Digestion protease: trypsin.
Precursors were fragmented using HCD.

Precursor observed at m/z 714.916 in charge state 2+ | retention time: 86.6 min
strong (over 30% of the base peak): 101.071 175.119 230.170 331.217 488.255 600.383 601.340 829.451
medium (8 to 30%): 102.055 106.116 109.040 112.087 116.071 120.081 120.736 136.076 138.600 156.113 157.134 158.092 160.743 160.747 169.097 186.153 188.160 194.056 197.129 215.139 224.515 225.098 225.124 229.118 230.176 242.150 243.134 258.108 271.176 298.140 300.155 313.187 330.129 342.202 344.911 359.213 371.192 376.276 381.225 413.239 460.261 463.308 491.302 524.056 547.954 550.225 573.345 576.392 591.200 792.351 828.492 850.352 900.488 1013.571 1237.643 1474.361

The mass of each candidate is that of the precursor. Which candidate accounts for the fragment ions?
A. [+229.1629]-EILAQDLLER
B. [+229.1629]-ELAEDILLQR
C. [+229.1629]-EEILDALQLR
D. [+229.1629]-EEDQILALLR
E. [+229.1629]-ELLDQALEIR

[+229.1629]-EEILDALQLR (C). Count the b and y ions that match: 2 for A, 4 for B, 9 for C, 3 for D and 2 for E.

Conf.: 99%
Interpreted peaks: 101.071 immonium Q | 102.055 immonium E | 112.087 immonium R-NH3 | 158.092 y1-NH3 | 175.119 y1 | 215.139 internal EI-CO | 225.124 internal EI-H2O | 229.118 internal LD | 230.170 whole tag | 242.150 internal LQ | 243.134 internal EI | 271.176 y2-NH3 | 300.155 internal LDA | 313.187 internal ALQ | 331.217 a1 | 342.202 internal ILD | 359.213 b1 | 413.239 internal ILDA | 460.261 a2 | 488.255 b2 | 573.345 a3 | 600.383 y5 | 601.340 b3 | 828.492 y7 | 829.451 b5 | 900.488 b6 | 1013.571 b7